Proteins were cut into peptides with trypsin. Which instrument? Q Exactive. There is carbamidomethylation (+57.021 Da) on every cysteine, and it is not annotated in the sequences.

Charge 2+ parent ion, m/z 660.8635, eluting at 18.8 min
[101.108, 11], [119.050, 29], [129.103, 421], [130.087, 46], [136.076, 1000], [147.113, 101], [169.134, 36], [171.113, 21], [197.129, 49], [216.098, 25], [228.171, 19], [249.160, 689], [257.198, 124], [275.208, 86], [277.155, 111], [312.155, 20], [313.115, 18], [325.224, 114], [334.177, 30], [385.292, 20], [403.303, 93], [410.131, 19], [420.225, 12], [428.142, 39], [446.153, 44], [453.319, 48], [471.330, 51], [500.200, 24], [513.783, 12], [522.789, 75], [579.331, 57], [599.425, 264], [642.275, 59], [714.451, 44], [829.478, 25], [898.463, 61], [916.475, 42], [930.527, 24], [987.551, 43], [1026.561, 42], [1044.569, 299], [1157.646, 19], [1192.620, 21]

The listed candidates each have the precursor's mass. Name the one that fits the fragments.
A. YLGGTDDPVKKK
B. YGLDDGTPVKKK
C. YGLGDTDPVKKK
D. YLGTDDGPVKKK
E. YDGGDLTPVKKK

Option A: YLGGTDDPVKKK.

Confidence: 0.99
Peak identities: y1 (147.113), y2 (275.208), y3 (403.303), y5 (599.425), y6 (714.451), y7 (829.478), y8 (930.527), y9 (987.551), y10 (1044.569), y10++ (522.789), y11 (1157.646), y11++ (579.331), b2 (277.155), b3 (334.177), y1-H2O (129.103), y1-NH3 (130.087), y2-H2O (257.198), y3-H2O (385.292), y10-H2O (1026.561), y10-H2O++ (513.783), a2 (249.160), int PV-CO (169.134), int LG (171.113), int PV (197.129), int GGT (216.098), int VK (228.171), int DPV (312.155), int PVK (325.224), int PVKK (453.319), K immonium (101.108), Y immonium (136.076)